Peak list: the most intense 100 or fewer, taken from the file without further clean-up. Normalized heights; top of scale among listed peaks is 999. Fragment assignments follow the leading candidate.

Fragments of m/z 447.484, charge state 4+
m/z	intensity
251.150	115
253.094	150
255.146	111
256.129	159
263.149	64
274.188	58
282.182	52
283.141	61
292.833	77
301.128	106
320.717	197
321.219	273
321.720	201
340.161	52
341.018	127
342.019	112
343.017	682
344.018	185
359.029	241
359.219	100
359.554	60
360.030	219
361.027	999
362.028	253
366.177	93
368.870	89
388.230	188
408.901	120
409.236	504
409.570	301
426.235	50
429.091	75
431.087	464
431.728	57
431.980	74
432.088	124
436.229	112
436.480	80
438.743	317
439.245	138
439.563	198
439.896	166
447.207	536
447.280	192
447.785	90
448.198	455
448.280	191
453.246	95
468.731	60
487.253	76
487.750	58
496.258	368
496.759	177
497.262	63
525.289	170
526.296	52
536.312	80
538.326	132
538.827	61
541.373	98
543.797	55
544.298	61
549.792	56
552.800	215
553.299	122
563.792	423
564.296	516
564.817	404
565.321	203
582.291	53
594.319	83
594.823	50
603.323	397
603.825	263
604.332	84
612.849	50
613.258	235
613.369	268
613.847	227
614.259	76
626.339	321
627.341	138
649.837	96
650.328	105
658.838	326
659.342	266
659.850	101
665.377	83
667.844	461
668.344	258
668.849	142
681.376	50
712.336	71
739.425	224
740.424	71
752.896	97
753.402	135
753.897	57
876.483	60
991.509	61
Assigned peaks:
m/z 274.19: y(2)
m/z 388.23: y(3)
m/z 525.29: y(4)
m/z 263.15: y(4)++
m/z 626.34: y(5)
m/z 739.43: y(6)
m/z 876.48: y(7)
m/z 438.74: y(7)++
m/z 292.83: y(7)+++
m/z 991.51: y(8)
m/z 496.26: y(8)++
m/z 552.80: y(9)++
m/z 368.87: y(9)+++
m/z 603.32: y(10)++
m/z 667.84: y(11)++
m/z 752.90: y(13)++
m/z 283.14: b(3)
m/z 340.16: b(4)
m/z 453.25: b(5)
m/z 582.29: b(6)
m/z 487.25: y(8)-H2O++
m/z 543.80: y(9)-H2O++
m/z 594.32: y(10)-H2O++
m/z 658.84: y(11)-H2O++
m/z 255.15: a(3)
m/z 366.18: LDH internal
m/z 439.25: y(7)++ 13C
m/z 487.75: y(8)-H2O++ 13C
m/z 496.76: y(8)++ 13C
m/z 497.26: y(8)++ 13C2
m/z 526.30: y(4) 13C
m/z 544.30: y(9)-H2O++ 13C
m/z 553.30: y(9)++ 13C
m/z 594.82: y(10)-H2O++ 13C
m/z 603.83: y(10)++ 13C
m/z 604.33: y(10)++ 13C2
m/z 627.34: y(5) 13C
m/z 659.34: y(11)-H2O++ 13C
m/z 668.34: y(11)++ 13C
m/z 668.85: y(11)++ 13C2
m/z 740.42: y(6) 13C
m/z 753.40: y(13)++ 13C
m/z 753.90: y(13)++ 13C2
Top candidate: NS[Dehydrated]VGLETLDHLTHNVR (80%)

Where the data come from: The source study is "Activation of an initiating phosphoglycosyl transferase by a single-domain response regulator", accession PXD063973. Sample origin: Myxococcus xanthus DK 1622. Sample details: strain: DK1622 background; material: cells. Digestion protease: trypsin. The mass spectrometer used was Orbitrap Exploris 480, with HCD as the fragmentation method.